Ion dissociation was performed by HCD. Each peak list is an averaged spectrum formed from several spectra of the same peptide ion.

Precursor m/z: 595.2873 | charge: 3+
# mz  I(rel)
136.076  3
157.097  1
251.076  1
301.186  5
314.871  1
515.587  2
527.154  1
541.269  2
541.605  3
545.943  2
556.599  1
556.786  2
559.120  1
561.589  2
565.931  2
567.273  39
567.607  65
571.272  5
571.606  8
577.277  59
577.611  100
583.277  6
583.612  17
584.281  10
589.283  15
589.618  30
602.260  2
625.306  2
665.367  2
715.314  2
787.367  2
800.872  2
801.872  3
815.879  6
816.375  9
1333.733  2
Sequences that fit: {"VGYMHWYQQK(hex)PGK": "less likely", "VGYMHWYQQKPGK(hex)": "less likely"}
The peaks do not settle the modification site.
Matched peaks, assuming the first:
- y3, 301.186
- b2, 157.097
- p-H2O+++, 589.283
- p-NH3+++, 589.618
- immonium Y, 136.076